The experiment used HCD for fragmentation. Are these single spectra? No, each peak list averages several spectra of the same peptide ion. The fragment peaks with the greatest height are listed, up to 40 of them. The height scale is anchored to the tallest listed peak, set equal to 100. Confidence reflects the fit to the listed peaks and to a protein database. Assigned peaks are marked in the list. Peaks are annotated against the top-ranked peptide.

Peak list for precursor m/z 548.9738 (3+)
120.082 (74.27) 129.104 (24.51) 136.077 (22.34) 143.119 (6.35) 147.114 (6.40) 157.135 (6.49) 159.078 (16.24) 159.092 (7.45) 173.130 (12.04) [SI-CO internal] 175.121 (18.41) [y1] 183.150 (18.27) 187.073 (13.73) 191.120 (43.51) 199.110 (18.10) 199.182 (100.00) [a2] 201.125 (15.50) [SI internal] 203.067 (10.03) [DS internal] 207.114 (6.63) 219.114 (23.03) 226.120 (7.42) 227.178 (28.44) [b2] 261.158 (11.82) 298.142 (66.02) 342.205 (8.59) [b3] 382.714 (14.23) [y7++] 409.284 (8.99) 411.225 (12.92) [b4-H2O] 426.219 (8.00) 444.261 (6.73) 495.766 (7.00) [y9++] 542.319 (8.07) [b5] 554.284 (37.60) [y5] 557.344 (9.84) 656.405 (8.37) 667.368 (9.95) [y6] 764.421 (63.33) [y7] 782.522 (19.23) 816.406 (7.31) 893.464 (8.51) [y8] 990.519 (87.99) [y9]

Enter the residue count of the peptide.
The peptide is 15 residues long.

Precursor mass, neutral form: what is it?
The calculation (m/z − 1.00728) × 3 returns 1643.900 Da.

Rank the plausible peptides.
#1 LIDSIIPEPLGGAH(+57.02)R - 99%